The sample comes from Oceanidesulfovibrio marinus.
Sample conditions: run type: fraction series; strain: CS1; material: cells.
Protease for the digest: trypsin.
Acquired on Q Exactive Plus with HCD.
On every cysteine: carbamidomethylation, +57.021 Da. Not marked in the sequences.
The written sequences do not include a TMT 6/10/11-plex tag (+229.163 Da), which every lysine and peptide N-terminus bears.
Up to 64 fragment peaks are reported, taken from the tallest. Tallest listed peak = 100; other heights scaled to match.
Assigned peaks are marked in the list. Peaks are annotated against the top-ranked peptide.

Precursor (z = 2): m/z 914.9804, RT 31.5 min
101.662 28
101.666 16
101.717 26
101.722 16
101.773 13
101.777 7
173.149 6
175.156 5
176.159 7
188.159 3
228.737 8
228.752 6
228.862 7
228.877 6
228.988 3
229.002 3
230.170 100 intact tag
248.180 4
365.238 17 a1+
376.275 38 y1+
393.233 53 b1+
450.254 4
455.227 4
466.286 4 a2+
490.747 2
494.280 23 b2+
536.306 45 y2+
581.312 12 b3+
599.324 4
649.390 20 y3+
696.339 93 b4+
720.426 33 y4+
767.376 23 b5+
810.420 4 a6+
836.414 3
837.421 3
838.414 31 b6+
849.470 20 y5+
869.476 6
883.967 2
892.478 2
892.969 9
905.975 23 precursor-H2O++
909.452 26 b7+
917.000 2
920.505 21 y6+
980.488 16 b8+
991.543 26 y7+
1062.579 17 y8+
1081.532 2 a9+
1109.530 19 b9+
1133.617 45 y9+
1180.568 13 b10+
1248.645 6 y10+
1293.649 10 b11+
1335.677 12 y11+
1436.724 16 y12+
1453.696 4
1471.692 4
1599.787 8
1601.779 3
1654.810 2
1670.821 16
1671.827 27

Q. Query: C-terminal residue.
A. K, lysine.

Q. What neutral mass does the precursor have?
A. A neutral mass of 1827.946 Da follows from (m/z − 1.00728) × 2.

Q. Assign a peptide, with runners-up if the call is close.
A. YTSDAAAAEALCK
Estimated probability: 0.99

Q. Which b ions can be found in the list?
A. b1, b2, b3, b4, b5, b6, b7, b8, b9, b10 and b11.